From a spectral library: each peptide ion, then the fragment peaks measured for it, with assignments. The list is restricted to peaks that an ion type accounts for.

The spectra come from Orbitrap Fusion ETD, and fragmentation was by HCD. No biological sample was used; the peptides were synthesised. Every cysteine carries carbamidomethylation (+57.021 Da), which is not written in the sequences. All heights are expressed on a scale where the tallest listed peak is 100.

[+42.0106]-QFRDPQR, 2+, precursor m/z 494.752
pic 112.09 intensité 1 (Imm-R-NH3)
pic 120.08 intensité 2 (Imm-F)
pic 143.08 intensité 3 (a1+)
pic 158.09 intensité 2 (y1-NH3+)
pic 171.08 intensité 11 (b1+)
pic 175.12 intensité 17 (y1+)
pic 226.12 intensité 2 (int PQ)
pic 382.22 intensité 3 (y3-H2O+)
pic 383.20 intensité 4 (y3-NH3+)
pic 400.23 intensité 100 (y3+)
pic 409.72 intensité 1 (y6++)
pic 474.24 intensité 4 (b3+)
pic 485.75 intensité 3 (p-H2O++)
pic 486.24 intensité 4 (p-NH3++)
pic 515.26 intensité 3 (y4+)
pic 572.25 intensité 2 (b4-NH3+)
pic 589.27 intensité 92 (b4+)
pic 654.33 intensité 3 (y5-NH3+)
pic 786.39 intensité 3 (a6+)
pic 801.40 intensité 9 (y6-NH3+)
pic 814.38 intensité 8 (b6+)
Probability correct: 0.90

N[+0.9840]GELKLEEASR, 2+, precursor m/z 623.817
pic 102.05 intensité 2 (Imm-E)
pic 175.12 intensité 6 (y1+)
pic 242.19 intensité 11 (int LK)
pic 243.13 intensité 4 (int EL)
pic 262.15 intensité 4 (y2+)
pic 302.10 intensité 53 (b3+)
pic 333.19 intensité 15 (y3+)
pic 387.19 intensité 11 (a4+)
pic 415.18 intensité 31 (b4+)
pic 416.73 intensité 14 (y7++)
pic 462.23 intensité 20 (y4+)
pic 473.27 intensité 26 (y8++)
pic 566.30 intensité 53 (y10++)
pic 591.27 intensité 46 (y5+)
pic 614.81 intensité 38 (p-H2O++)
pic 615.31 intensité 61 (p-NH3++)
pic 638.36 intensité 3 (b6-H2O+)
pic 656.36 intensité 4 (b6+)
pic 704.36 intensité 100 (y6+)
pic 832.45 intensité 60 (y7+)
pic 945.53 intensité 14 (y8+)
Probability correct: 0.99